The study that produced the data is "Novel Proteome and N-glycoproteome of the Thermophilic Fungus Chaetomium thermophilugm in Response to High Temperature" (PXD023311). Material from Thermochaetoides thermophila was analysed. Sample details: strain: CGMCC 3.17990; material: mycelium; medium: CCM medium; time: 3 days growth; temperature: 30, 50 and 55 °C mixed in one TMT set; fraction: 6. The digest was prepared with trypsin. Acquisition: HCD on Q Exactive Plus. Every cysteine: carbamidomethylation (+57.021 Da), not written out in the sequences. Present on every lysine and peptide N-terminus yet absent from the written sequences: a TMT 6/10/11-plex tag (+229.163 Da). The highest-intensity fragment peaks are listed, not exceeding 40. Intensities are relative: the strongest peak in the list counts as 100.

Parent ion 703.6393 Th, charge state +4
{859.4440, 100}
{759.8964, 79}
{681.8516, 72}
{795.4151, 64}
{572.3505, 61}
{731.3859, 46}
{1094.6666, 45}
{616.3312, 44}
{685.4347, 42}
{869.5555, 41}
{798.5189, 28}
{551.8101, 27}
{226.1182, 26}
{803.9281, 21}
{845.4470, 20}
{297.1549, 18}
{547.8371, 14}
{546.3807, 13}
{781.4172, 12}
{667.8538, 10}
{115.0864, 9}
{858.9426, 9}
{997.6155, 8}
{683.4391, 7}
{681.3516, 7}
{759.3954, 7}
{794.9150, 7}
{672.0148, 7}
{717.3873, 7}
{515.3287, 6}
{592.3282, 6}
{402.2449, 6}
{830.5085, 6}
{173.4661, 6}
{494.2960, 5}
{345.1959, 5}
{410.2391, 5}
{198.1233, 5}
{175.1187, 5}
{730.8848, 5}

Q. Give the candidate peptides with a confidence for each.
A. DGEKVDEMVGAQPQALLGLLNR (prob. 99%)

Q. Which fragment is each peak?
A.
- y1, 175.12
- internal QP-CO, 198.12
- internal QP, 226.12
- internal AQP, 297.15
- b1, 345.20
- y3, 402.24
- internal PQAL, 410.24
- b5++, 494.30
- y4, 515.33
- y10++, 547.84
- b6++, 551.81
- y5, 572.35
- b7++, 616.33
- b8++, 681.85
- y6, 685.43
- b9++, 731.39
- b10++, 759.90
- b11++, 795.42
- y7, 798.52
- b12++, 859.44
- y8, 869.56
- y9, 997.62
- y10, 1094.67

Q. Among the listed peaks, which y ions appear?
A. y1, y3, y4, y5, y6, y7, y8, y9 and y10.

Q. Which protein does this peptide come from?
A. Thioredoxin (CTHT_0037020, G0S7P1, Chaetomium thermophilum), residues 84 to 105.

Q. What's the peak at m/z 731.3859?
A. At m/z 731.3859: b9++, corresponding to the first 9 residues (DGEKVDEMV), charge 2+.

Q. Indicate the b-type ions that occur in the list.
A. b1, b5, b6, b7, b8, b9, b10, b11 and b12.